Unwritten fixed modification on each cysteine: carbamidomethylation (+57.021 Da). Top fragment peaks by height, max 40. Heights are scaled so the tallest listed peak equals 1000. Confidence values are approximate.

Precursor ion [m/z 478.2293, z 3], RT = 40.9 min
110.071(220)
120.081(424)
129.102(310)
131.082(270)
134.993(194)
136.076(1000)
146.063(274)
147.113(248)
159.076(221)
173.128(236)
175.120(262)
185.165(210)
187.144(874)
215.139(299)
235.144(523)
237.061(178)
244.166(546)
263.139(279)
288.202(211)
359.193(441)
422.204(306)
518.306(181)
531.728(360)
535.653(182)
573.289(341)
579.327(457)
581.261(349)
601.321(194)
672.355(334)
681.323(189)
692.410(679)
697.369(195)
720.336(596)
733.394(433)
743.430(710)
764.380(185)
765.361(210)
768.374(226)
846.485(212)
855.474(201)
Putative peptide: ASLVCHFMEGPGK
How sure: 98%
Error: +1.5 ppm
Explained intensity: 24%
Cleavages seen: 6 of 12
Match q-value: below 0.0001
Source protein: tRNA (uracil-5-)-methyltransferase homolog A (Trmt2a, Q8BNV1)
Taxon: Mus musculus
Matched peaks:
- 244.166: a3
- 120.081: imm F
- 531.728: y9++
- 581.261: y10++
- 129.102: y1-H2O
- 131.082: a2
- 147.113: y1
- 159.076: b2
- 110.071: imm H
- 765.361: y7
- 681.323: y12++

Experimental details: Material from Mus musculus was analysed. Protease used: trypsin. Setup: Orbitrap Exploris 480, HCD.